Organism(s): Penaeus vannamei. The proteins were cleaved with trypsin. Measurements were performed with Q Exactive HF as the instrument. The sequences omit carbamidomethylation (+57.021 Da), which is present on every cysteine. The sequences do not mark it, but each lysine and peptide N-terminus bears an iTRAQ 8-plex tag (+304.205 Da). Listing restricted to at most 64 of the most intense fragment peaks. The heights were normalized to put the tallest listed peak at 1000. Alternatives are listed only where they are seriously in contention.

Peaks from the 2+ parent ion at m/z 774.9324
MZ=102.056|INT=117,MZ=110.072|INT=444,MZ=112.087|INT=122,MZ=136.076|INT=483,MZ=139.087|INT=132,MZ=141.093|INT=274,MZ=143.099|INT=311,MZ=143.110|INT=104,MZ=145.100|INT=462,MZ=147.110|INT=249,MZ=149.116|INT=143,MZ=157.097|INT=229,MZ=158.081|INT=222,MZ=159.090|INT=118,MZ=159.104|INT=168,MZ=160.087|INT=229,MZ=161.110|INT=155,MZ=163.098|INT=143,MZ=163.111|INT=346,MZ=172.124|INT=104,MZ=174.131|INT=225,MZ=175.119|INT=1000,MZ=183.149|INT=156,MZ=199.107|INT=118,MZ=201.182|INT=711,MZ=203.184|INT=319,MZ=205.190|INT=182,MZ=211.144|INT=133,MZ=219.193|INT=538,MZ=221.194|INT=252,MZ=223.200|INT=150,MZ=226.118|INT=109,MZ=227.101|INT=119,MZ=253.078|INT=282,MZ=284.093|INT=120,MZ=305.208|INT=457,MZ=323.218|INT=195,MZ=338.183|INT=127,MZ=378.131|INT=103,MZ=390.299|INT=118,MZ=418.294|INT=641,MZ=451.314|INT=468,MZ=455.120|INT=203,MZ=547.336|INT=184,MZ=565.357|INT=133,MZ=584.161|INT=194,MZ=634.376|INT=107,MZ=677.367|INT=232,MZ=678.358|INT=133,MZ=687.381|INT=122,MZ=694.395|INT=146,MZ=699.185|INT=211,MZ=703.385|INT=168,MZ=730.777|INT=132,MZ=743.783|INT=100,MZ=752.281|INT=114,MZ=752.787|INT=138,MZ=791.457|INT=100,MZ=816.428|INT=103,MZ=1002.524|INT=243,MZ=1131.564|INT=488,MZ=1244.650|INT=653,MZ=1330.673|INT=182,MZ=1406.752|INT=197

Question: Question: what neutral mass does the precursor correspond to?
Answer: (m/z − 1.00728) × 2 = 1547.850 Da.

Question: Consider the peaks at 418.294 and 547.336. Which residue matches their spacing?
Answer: They sit 129.042 apart, and that matches glutamate (E) (residue mass 129.043).

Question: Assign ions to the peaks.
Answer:
175.12	y1
418.29	b1
1131.56	y10
1002.52	y9
547.34	b2
112.09	imm(R-17)
687.38	y6
390.30	a1
102.06	imm(E)
634.38	b3
816.43	y7

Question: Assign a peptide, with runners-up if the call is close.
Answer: IESVEQLGVDR
Confidence in the match: firm